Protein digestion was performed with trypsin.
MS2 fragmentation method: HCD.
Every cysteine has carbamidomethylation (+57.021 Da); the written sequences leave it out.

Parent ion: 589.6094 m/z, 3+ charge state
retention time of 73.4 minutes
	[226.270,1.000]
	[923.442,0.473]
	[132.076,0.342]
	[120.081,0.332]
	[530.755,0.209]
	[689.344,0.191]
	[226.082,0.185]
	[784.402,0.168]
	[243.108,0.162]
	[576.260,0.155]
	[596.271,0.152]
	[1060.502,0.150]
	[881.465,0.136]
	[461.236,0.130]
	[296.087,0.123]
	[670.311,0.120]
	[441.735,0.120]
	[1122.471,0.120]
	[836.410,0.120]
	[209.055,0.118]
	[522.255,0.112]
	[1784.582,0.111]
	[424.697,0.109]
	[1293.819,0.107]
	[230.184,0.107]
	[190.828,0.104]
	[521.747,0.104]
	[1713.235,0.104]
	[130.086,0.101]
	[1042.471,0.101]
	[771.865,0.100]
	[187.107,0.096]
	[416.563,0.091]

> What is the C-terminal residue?
K = lysine.

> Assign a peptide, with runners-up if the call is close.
{"NQSVFMHSFLDDQAK": "confident"}

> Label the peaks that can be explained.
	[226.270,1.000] ?
	[923.442,0.473] y(8)
	[132.076,0.342] ?
	[120.081,0.332] imm. F
	[530.755,0.209] y(9)²⁺
	[689.344,0.191] y(6)
	[226.082,0.185] b(2)-NH3
	[784.402,0.168] ?
	[243.108,0.162] b(2)
	[576.260,0.155] y(5)
	[596.271,0.152] y(10)²⁺
	[1060.502,0.150] y(9)
	[881.465,0.136] ?
	[461.236,0.130] y(4)
	[296.087,0.123] ?
	[670.311,0.120] ?
	[441.735,0.120] ?
	[1122.471,0.120] ?
	[836.410,0.120] y(7)
	[209.055,0.118] ?
	[522.255,0.112] ?
	[1784.582,0.111] ?
	[424.697,0.109] ?
	[1293.819,0.107] ?
	[230.184,0.107] ?
	[190.828,0.104] ?
	[521.747,0.104] y(9)-H2O²⁺
	[1713.235,0.104] ?
	[130.086,0.101] y(1)-NH3
	[1042.471,0.101] ?
	[771.865,0.100] ?
	[187.107,0.096] int(SV)
	[416.563,0.091] ?